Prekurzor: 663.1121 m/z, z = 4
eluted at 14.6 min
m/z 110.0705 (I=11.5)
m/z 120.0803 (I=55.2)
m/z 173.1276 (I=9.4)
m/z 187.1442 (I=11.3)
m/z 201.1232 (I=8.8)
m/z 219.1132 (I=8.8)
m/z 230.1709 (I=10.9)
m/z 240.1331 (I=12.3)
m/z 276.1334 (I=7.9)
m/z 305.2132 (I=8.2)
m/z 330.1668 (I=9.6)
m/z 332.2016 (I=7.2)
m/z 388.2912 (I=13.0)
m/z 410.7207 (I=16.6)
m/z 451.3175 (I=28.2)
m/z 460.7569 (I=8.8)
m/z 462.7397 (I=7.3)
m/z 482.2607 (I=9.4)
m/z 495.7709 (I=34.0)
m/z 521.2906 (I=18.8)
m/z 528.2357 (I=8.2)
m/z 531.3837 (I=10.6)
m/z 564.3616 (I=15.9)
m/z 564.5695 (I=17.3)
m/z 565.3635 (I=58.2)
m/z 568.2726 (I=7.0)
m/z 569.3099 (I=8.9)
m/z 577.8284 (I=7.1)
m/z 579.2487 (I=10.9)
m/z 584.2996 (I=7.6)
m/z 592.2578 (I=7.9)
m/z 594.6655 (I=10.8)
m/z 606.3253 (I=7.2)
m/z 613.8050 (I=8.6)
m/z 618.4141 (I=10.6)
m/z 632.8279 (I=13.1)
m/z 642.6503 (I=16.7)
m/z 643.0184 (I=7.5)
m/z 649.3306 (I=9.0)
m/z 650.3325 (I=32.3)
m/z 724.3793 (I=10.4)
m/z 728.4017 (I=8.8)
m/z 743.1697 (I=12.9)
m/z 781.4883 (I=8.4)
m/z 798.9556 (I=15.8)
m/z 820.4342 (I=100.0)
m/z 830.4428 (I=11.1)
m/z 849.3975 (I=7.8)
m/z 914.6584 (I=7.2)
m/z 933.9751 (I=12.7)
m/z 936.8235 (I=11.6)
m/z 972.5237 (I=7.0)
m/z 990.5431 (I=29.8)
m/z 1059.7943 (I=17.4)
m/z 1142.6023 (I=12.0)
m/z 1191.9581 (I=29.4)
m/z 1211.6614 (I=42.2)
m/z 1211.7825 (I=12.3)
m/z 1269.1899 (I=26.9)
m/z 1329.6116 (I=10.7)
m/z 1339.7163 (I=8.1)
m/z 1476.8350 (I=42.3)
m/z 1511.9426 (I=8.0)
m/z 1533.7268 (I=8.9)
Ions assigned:
ion	m/z
y1 +K(tmtpro)	451.3175
y2 +N	565.3635
y7	1142.6023
y10²⁺ +VTI	728.4017
y12²⁺ +FG	830.4428
b2 +(tmtpro)-TD	521.2906
b3 +E	650.3325
b5 +IG	820.4342
b7 +VA	990.5431
y9-NH3	1339.7163
b7-H2O	972.5237
internal AFG	276.1334
internal TID	330.1668
immonium F	120.0803
whole tag	305.2132
Interpretation: (tmtpro)-TDEIGVAFGVTIDFDTVNK(tmtpro)
Est. probability: 0.90
Not ruled out: none found
Mods: a TMTpro tag on the N-terminus and a TMTpro tag on K19
Calculated monoisotopic mass: 2648.4194 Da
Precursor error: -0.1 ppm
Bond coverage: 8 of 18
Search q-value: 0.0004
Order taken from the database: T1-D2, I4-G5, V6-A7, F8-G9, V10-I12, D13-V17

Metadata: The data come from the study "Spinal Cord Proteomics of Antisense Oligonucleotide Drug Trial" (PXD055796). Organism(s): Homo sapiens. Experimental condition: run type: fraction series; material: spinal cord tissue; extract: high-pH reversed-phase peptide fraction; fraction: 86. Protease: trypsin. The instrument was Orbitrap Astral, and the fragmentation method was HCD.